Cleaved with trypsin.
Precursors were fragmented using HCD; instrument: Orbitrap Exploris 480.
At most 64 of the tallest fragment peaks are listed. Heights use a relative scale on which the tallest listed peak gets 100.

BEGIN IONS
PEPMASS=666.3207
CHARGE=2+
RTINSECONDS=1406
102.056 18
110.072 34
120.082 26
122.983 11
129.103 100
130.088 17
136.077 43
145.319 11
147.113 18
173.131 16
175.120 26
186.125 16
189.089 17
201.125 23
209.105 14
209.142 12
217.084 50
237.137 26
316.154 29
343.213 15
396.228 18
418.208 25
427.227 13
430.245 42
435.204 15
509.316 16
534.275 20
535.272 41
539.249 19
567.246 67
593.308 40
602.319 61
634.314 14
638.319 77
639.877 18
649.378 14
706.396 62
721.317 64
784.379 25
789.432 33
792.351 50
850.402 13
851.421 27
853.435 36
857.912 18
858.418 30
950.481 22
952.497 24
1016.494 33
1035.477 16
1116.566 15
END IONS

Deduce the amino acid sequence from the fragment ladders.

The 2+ precursor at m/z 666.3207 corresponds to a neutral mass of 1330.627 Da.

y ladder from the C-terminus, baseline water + proton = 19.018:
y1 175.120: +156.102 = R
y3 343.213: +168.093 = a gap (could be A + P, in either order)
y4 430.245: +87.032 = S
y5 593.308: +163.063 = Y
y6 706.396: +113.088 = L/I
y7 853.435: +147.039 = M(+15.99)
y8 1016.494: +163.059 = Y
Subtracting the last y ion from MH+: 315.14 = a gap (could be E + W, in either order)

Reading from the N-terminal end, the b series starts at a proton (1.007):
b2 217.084: +216.077 = a gap (could be C + L/I, or D + T, or E + S, in either order)
b3 316.154: +99.070 = V

Sequence with mass gaps: [gap 216.077]VYM[Oxidation]LYS[gap 168.093]R. Leu and Ile weigh the same, so both are written L.

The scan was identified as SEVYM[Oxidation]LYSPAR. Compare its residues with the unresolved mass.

216.077: SE, 216.075 by calculation
168.093: PA, 168.090 by calculation
Calculated mass 1330.623 Da; observed 1330.627 Da.

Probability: 99%
Fragment assignments: y1 (175.120) | y3 (343.213) | y4 (430.245) | y5 (593.308) | y6 (706.396) | y7 (853.435) | y7++ (427.227) | y8 (1016.494) | b2 (217.084) | b3 (316.154) | y7-CH4SO (789.432) | y7-H2O++ (418.208) | y8-CH4SO (952.497) | a2 (189.089) | imm. E (102.056) | imm. Y (136.077)